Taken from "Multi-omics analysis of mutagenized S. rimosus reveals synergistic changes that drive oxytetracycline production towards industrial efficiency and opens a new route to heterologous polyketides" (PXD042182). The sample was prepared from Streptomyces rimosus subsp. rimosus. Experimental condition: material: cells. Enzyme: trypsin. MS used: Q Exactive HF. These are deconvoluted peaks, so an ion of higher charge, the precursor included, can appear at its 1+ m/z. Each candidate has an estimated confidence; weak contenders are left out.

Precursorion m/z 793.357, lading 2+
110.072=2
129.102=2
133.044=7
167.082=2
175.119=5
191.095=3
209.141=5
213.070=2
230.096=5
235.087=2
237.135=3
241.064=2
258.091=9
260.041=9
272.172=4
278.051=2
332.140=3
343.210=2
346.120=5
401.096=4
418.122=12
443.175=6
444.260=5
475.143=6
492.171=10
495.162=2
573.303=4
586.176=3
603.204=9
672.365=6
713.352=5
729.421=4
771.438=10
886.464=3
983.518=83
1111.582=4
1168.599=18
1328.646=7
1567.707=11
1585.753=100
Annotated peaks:
  175.12 y1 +R
  272.17 y2 +P
  343.21 y3 +A
  444.26 y4 +T
  573.30 y5 +E
  672.37 y6 +V
  771.44 y7 +V
  886.46 y8 +D
  983.52 y9 +P
  1111.58 y10 +Q
  1168.60 y11 +G
  713.35 y13^2 +PC(+57.02)
  258.09 b2 +C(+57.02)P
  418.12 b3 +C(+57.02)
  475.14 b4 +G
  603.20 b5 +Q
  586.18 b5-17
  133.04 a1
  230.10 a2
  346.12 C(+57.02)GQ internal
  443.18 PC(+57.02)GQ internal
Candidate sequences:
1. C(+57.02)PC(+57.02)GQPDVVETAPR (almost certain)
Theoretical neutral mass: 1584.7025 Da
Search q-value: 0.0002
Taxon: Streptomyces rimosus
Order taken from the database: none